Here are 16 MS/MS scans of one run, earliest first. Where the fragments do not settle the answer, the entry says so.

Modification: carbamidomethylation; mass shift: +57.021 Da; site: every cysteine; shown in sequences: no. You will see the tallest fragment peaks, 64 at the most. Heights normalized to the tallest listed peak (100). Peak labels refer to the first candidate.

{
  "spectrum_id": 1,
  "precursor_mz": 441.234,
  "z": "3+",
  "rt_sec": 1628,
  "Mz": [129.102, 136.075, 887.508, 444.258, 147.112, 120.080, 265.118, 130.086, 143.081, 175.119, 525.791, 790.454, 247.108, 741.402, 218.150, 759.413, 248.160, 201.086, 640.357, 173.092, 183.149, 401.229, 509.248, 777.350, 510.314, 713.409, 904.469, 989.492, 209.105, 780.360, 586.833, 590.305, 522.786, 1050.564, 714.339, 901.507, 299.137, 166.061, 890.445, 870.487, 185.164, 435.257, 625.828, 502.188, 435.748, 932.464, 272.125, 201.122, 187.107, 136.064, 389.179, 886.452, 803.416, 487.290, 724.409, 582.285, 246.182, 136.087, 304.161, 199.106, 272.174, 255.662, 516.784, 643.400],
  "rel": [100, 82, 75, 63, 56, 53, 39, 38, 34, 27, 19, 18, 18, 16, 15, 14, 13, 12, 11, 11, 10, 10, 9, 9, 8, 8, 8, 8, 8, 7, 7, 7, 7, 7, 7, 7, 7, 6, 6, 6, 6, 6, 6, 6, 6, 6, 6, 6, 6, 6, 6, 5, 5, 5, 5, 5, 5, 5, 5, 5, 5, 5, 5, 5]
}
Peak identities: no ion series assigned
Suggested sequence: no peptide assigned

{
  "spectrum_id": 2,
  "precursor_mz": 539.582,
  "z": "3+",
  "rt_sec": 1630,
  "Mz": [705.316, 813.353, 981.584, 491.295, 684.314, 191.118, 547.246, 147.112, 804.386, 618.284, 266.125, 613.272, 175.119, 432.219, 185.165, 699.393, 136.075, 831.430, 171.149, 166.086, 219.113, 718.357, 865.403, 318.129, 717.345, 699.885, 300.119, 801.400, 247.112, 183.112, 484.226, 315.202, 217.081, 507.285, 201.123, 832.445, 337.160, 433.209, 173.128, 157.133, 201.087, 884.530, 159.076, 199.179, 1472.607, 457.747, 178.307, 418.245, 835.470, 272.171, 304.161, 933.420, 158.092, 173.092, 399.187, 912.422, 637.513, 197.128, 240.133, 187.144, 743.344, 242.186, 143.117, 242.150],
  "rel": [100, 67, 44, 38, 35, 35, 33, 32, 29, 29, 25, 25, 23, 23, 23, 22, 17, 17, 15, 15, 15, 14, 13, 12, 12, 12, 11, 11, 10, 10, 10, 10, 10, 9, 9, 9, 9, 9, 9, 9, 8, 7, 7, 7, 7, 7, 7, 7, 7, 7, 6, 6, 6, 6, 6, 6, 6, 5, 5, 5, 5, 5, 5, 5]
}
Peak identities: 175.119 y1, 304.161 y2, 432.219 y3, 547.246 y4, 618.284 y5, 705.316 y6, 804.386 y7, 933.420 y8, 266.125 b2, 337.160 b3, 484.226 b4, 613.272 b5, 684.314 b6, 813.353 b7, 912.422 b8, 158.092 y1-17, 159.076 internal SA, 173.092 internal EA-28, 191.118 internal AF-28, 201.087 internal EA, 219.113 internal AF
Suggested sequence: HQAFEAEVSAN[Deamidated]QER, 95%

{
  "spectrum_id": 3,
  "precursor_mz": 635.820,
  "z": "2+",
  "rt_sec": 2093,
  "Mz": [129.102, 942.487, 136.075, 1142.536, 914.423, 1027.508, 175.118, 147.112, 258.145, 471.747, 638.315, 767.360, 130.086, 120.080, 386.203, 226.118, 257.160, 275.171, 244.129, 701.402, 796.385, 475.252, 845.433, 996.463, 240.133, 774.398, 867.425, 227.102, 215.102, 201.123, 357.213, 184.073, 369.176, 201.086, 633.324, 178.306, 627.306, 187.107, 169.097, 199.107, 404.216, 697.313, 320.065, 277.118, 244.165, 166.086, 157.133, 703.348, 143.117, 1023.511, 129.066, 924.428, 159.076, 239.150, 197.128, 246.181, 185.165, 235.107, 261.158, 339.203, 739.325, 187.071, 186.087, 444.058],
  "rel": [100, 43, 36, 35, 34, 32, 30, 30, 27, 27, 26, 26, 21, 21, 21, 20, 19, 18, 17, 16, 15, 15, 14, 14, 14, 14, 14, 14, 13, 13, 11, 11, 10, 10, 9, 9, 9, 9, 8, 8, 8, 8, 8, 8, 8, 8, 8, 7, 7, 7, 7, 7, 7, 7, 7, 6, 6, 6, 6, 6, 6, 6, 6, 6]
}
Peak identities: no ion series assigned
Suggested sequence: no reliable match

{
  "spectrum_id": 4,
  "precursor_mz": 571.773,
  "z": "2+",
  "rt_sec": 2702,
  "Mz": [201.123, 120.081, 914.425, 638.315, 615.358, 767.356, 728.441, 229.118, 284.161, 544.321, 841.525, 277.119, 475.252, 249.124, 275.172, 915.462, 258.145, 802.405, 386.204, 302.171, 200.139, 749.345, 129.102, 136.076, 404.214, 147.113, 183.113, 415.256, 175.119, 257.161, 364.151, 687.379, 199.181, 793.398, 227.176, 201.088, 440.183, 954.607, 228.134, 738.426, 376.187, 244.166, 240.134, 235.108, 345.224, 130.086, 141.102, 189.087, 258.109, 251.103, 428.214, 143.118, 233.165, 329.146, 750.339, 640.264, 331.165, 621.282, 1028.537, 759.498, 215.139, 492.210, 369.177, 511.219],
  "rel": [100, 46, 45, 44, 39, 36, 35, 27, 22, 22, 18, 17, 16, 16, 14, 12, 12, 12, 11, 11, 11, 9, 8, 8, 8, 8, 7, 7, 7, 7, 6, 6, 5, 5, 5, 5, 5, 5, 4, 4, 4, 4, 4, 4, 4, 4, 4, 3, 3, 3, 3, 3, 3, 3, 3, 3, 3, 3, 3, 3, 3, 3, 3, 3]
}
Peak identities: no ion series assigned
Suggested sequence: not identified

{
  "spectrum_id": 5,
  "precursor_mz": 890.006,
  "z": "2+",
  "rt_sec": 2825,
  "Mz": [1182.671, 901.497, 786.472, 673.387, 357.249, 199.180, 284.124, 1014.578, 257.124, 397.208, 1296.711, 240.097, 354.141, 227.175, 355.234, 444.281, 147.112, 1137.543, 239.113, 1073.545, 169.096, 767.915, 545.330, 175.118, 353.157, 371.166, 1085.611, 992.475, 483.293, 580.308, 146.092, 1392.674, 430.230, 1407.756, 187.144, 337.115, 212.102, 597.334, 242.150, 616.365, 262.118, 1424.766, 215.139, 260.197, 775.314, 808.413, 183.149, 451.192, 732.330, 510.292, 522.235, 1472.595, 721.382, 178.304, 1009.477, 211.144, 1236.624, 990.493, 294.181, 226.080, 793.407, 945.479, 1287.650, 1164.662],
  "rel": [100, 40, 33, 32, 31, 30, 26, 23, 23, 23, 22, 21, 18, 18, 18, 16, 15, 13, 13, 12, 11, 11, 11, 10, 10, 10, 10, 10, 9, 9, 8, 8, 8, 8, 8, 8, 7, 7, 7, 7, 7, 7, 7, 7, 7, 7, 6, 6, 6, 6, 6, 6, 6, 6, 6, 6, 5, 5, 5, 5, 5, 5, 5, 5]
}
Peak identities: no ion series assigned
Suggested sequence: no confident match

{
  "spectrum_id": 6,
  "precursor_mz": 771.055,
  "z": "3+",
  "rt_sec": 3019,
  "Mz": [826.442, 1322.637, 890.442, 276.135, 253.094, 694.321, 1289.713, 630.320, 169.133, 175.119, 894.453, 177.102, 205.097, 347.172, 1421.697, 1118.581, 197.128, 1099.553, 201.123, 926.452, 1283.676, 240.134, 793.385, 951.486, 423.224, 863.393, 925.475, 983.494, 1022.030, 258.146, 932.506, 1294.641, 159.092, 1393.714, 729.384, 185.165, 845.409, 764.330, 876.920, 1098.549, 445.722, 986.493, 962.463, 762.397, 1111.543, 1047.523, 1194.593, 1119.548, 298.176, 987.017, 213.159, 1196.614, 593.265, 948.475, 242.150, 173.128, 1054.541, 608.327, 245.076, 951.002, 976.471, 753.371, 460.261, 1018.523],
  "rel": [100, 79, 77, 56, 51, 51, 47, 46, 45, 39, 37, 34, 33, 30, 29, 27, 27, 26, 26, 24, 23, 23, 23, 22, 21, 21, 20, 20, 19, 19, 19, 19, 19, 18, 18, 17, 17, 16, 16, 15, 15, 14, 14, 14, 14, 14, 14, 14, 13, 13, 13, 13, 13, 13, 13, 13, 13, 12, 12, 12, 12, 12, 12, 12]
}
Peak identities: no ion series assigned
Suggested sequence: unassigned

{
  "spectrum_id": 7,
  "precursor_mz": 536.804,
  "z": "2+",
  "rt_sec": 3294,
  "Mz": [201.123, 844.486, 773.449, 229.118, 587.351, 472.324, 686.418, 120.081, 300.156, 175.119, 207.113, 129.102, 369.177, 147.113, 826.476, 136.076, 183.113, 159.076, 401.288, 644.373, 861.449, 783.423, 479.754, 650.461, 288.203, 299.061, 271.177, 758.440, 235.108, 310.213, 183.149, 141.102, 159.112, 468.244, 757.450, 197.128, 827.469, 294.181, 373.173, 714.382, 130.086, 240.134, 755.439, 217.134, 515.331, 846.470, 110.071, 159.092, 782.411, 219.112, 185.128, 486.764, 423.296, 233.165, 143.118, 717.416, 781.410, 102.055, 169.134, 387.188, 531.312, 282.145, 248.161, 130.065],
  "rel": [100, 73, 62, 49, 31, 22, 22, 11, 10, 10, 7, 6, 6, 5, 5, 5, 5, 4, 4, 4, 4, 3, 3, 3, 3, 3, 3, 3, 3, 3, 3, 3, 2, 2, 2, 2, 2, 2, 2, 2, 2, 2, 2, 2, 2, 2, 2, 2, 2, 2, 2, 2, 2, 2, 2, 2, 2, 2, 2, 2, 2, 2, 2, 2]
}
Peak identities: 175.119 y1, 288.203 y2, 401.288 y3, 472.324 y4, 587.351 y5, 294.181 y5^2+, 686.418 y6, 773.449 y7, 844.486 y8, 229.118 b2, 300.156 b3, 387.188 b4, 271.177 y2-17, 755.439 y7-18, 826.476 y8-18, 827.469 y8-17, 282.145 b3-18, 369.177 b4-18, 468.244 b5-18, 201.123 a2, 159.076 internal AS, 185.128 internal LA, 373.173 internal ASVN[Deamidated]
Suggested sequence: DLASVN[Deamidated]ALLR, 99%

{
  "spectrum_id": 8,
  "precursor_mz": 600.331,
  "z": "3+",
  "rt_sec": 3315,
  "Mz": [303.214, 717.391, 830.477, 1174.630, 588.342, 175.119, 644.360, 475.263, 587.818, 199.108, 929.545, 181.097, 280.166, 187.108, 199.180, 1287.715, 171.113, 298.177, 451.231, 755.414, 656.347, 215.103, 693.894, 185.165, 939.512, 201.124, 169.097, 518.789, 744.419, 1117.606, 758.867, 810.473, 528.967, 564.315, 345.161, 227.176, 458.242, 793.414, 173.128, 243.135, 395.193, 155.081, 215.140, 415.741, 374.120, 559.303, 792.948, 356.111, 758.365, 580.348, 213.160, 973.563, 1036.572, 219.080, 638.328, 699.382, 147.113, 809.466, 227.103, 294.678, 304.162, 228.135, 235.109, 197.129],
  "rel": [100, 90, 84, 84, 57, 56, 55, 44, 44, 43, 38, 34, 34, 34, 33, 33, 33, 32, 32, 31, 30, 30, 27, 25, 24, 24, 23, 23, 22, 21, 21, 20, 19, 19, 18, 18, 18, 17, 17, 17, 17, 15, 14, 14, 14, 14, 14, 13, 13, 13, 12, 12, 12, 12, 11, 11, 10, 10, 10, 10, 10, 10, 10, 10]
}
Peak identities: no ion series assigned
Suggested sequence: not identified

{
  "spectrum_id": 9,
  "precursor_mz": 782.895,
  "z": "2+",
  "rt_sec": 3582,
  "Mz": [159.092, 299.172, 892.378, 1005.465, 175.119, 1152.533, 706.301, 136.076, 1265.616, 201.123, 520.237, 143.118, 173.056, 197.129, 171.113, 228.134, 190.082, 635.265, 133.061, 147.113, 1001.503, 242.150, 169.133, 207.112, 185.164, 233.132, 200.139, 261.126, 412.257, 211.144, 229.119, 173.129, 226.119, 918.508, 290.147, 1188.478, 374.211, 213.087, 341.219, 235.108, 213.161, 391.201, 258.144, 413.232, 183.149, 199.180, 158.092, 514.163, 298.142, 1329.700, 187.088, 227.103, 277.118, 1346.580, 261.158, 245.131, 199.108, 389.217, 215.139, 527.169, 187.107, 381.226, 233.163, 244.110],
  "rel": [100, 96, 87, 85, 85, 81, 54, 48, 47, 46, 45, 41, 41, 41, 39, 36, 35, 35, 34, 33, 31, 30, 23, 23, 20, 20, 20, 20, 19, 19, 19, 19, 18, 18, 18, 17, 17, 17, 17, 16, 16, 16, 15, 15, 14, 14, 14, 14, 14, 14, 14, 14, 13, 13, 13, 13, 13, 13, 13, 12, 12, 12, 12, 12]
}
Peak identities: 175.119 y1, 290.147 y2, 520.237 y4, 635.265 y5, 706.301 y6, 892.378 y7, 1005.465 y8, 1152.533 y9, 1265.616 y10, 171.113 b2, 299.172 b3, 412.257 b4, 158.092 y1-17, 143.118 a2, 200.139 internal VQ-28, 228.134 internal VQ, 233.163 internal LF-28, 242.150 internal QL, 261.158 internal LF, 341.219 internal VQL, 389.217 internal QLF, 159.092 imm(W)
Suggested sequence: AVQLFLWADTEDR as its M+1 isotope, 99%

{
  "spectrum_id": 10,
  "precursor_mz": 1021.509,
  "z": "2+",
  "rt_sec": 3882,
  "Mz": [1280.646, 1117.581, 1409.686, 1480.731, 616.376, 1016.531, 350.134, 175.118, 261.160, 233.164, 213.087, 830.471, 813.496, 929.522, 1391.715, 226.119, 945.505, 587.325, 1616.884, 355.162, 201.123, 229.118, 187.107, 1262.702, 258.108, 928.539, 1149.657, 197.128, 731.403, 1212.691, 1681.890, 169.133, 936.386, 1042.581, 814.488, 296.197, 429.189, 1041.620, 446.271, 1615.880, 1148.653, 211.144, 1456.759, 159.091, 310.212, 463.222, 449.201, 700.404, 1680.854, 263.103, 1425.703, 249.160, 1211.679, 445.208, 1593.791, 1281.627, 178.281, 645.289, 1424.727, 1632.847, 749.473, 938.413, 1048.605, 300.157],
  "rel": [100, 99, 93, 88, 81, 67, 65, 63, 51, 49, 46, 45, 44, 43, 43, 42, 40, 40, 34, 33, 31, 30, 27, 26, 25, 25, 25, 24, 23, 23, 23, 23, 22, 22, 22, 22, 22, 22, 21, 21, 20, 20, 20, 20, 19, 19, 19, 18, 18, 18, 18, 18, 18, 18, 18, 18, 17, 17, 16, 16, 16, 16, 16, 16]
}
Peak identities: 175.118 y1, 446.271 y4, 616.376 y6, 731.403 y7, 830.471 y8, 945.505 y9, 1016.531 y10, 1117.581 y11, 1280.646 y12, 1409.686 y13, 1480.731 y14, 187.107 b2, 449.201 b4, 350.134 internal SFD
Suggested sequence: VSFDLAEYTAN[Deamidated]VDAVGTLR, 99%

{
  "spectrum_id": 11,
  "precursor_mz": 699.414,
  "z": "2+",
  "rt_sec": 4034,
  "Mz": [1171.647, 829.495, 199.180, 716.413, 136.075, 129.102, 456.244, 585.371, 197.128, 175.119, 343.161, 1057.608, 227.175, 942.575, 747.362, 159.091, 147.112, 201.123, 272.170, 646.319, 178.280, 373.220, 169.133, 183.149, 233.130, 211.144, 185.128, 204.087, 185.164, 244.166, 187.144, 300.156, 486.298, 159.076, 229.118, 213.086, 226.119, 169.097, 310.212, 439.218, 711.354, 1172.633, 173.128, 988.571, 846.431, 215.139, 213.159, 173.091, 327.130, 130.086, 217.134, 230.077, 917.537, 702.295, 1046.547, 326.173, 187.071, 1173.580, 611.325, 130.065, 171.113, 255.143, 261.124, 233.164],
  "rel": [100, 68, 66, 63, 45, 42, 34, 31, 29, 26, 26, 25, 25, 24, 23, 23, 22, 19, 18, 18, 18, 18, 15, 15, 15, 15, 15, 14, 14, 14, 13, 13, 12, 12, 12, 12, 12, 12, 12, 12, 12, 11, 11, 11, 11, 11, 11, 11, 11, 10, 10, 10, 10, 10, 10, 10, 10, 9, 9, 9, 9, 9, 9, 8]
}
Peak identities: 175.119 y1, 272.170 y2, 373.220 y3, 486.298 y4, 585.371 y5, 716.413 y6, 829.495 y7, 942.575 y8, 1057.608 y9, 1171.647 y10, 227.175 b2, 456.244 b4, 255.143 y2-17, 439.218 b4-17, 199.180 a2, 185.164 internal VL-28, 187.144 internal LT-28, 197.128 internal LT-18, 201.123 internal DL-28, 213.159 internal VL, 215.139 internal LT, 229.118 internal DL, 230.077 internal ND, 343.161 internal IND
Suggested sequence: LINDLLMVLTPR, 99%

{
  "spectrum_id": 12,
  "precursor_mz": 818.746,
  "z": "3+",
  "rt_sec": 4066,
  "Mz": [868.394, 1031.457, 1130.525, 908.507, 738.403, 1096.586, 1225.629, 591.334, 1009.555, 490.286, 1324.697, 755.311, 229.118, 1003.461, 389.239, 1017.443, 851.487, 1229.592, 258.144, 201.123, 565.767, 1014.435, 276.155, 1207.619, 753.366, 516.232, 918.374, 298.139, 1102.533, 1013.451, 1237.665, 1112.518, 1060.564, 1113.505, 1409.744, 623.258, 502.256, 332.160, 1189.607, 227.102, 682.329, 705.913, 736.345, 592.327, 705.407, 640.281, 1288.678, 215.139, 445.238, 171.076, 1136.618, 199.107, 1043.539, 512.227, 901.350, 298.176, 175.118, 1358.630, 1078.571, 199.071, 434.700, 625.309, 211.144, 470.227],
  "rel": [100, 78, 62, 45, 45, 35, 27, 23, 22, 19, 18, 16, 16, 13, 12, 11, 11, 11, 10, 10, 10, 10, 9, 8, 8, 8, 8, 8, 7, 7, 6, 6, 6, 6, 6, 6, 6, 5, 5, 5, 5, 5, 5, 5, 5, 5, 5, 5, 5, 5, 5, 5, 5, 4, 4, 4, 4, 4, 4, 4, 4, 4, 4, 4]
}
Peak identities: 175.118 y1, 1017.443 y8, 1130.525 y9, 565.767 y9^2+, 201.123 b2, 298.176 b3, 1324.697 b12, 1112.518 y9-18, 1113.505 y9-17
Suggested sequence: SIPELDQ[Deamidated]ILDAKLSEVQDHM[Oxidation]R, 25%; SIPELDQILDAKLSEVQDHM[Oxidation]R as its M+1 isotope, 10%
A deamidated peptide is hard to tell from a heavier isotope of the unmodified one.

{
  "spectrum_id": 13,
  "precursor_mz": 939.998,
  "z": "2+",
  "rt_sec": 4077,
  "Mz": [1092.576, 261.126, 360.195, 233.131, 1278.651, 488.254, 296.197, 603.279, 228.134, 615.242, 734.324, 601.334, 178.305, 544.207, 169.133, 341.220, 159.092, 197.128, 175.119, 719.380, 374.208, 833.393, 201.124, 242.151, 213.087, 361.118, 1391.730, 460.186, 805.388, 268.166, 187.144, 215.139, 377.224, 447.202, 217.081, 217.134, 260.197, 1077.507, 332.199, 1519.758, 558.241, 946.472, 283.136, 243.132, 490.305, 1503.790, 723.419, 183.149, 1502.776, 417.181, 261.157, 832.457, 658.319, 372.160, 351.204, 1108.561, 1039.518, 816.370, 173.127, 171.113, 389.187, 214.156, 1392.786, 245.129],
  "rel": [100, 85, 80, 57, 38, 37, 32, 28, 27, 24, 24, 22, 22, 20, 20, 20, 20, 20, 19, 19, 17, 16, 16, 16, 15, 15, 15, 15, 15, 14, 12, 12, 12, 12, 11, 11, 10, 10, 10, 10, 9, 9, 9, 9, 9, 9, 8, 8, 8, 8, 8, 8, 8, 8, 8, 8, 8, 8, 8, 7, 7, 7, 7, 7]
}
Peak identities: no ion series assigned
Suggested sequence: unknown

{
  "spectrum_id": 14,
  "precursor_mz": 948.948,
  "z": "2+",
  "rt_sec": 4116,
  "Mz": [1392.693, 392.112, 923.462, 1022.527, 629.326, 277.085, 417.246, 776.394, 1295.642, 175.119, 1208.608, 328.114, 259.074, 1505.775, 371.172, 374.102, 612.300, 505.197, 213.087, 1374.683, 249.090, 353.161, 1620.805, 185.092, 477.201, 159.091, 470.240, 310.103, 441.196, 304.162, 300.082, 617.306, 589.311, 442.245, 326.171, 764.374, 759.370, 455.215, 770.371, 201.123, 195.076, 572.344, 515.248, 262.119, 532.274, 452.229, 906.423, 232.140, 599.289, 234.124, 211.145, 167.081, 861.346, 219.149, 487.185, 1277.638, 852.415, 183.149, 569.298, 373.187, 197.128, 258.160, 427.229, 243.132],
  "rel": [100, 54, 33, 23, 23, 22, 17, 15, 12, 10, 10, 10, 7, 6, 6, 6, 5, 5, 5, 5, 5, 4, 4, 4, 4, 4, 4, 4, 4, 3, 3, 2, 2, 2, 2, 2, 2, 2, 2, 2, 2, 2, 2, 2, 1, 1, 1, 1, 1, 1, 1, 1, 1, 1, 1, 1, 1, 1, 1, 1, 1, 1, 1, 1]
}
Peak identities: 175.119 y1, 417.246 y3, 532.274 y4, 629.326 y5, 776.394 y6, 923.462 y7, 1022.527 y8, 1208.608 y9, 1295.642 y10, 1392.693 y11, 1505.775 y12, 1620.805 y13, 277.085 b2, 392.112 b3, 505.197 b4, 515.248 y4-17, 612.300 y5-17, 759.370 y6-17, 1277.638 y10-18, 1374.683 y11-18, 213.087 b2-64, 259.074 b2-18, 328.114 b3-64, 374.102 b3-18, 441.196 b4-64, 487.185 b4-18, 249.090 a2, 477.201 a4, 167.081 internal PS-18, 183.149 internal LP-28, 185.092 internal PS, 211.145 internal LP, 243.132 internal VE[Methyl], 326.171 internal DLP, 353.161 internal PSW-18, 371.172 internal PSW, 373.187 internal SWV, 455.215 internal EDLP, 470.240 internal PSWV, 617.306 internal PSWVF, 764.374 internal PSWVFF, 159.091 imm(W)
Suggested sequence: M[Oxidation]EDLPSWVFFPDVE[Methyl]R, 45%; M[Oxidation]EDLPSWVFFPD[Methyl]VER, 30%
The doubt is over which residue is modified.

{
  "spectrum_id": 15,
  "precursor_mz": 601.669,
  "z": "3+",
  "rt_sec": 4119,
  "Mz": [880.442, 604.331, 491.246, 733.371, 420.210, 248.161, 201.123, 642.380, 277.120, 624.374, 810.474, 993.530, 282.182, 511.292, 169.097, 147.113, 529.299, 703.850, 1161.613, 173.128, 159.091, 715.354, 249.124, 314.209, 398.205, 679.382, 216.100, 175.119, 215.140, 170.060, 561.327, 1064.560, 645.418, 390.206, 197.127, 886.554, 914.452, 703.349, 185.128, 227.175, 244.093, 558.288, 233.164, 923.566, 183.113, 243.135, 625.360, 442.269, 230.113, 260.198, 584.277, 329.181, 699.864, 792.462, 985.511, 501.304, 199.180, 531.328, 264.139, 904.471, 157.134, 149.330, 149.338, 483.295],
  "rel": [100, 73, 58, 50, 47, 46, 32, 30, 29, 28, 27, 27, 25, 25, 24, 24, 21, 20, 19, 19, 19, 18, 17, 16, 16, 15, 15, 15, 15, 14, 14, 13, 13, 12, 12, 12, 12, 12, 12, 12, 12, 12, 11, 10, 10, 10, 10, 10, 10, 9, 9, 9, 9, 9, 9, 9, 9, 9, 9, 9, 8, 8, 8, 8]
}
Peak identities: 147.113 y1, 248.161 y2, 420.210 y4, 491.246 y5, 604.331 y6, 733.371 y7, 880.442 y8, 993.530 y9, 1064.560 y10, 1161.613 y11, 201.123 b2, 329.181 b3, 529.299 b5, 642.380 b6, 810.474 b8, 923.566 b9, 715.354 y7-18, 183.113 b2-18, 398.205 b4-18, 511.292 b5-18, 624.374 b6-18, 625.360 b6-17, 792.462 b8-18, 173.128 a2, 501.304 a5, 157.134 internal AI-28, 169.097 internal PA, 185.128 internal AI, 199.180 internal LL-28, 215.140 internal EL-28, 216.100 internal SQ, 227.175 internal LL, 243.135 internal EL, 244.093 internal AGD, 249.124 internal FE-28, 277.120 internal FE, 282.182 internal LPA, 314.209 internal SLL, 390.206 internal IFE, 442.269 internal QSLL, 558.288 internal PAIFE
Suggested sequence: LSQSLLPAIFELAGDTK, 99%

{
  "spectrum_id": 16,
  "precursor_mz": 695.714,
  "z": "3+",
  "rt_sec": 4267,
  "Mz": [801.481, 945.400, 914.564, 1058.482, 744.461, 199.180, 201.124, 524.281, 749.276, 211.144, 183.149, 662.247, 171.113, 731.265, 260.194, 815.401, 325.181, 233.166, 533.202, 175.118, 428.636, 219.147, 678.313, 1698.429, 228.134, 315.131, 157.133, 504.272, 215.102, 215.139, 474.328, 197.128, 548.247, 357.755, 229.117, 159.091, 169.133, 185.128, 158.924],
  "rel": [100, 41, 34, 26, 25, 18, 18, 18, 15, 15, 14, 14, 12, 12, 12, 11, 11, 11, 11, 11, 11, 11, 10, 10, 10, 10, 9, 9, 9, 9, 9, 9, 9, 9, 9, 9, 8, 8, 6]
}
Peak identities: 260.194 y2, 474.328 y4, 744.461 y8, 801.481 y9, 914.564 y10, 315.131 b3, 533.202 b5, 662.247 b6, 749.276 b7, 945.400 b9, 1058.482 b10, 731.265 b7-18, 169.133 internal PV-28, 171.113 internal LG, 197.128 internal PV, 215.139 internal TL, 228.134 internal LGG
Suggested sequence: N[Deamidated]AQM[Oxidation]AESPVLLLGGAAATLLK, 95%

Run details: Digestion was done with trypsin. Analysis was carried out on Orbitrap Fusion Lumos.